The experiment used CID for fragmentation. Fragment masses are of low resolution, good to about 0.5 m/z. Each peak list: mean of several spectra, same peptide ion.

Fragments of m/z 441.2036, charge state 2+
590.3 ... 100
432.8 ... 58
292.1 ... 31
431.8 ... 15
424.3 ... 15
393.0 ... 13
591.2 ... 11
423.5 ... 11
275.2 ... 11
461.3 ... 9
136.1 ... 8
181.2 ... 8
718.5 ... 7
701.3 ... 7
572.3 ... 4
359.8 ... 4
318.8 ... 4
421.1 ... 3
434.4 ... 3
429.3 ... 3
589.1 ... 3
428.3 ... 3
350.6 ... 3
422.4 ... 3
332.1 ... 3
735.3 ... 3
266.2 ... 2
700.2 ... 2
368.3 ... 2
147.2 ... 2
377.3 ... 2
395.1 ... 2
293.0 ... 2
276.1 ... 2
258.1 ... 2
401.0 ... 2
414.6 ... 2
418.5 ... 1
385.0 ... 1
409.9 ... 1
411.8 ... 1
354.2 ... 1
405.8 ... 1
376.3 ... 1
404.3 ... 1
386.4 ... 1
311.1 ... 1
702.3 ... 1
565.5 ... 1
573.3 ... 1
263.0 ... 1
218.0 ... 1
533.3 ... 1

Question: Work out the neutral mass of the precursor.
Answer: Evaluating 2 × (m/z − 1.00728) gives 880.393 Da.

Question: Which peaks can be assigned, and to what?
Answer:
y1 +K	147.2
y3 +NA	332.1
y4 +E	461.3
y5 +E	590.3
y6^2+ +Q	359.8
b2 +YQ	292.1
b3 +E	421.1
b6 +ENA	735.3
y5-18	572.3
y6-18	700.2
y6-17	701.3
b2-17	275.2
a3	393.0
y5 M+1	591.2
y6-17 M+1	702.3

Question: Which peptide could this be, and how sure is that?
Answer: {"YQEENAK": 0.99}

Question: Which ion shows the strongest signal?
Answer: The peak at m/z 590.3 comes from y5, that is, the last 5 residues (EENAK), charge 1+.

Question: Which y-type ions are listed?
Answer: y1, y3, y4, y5 and y6.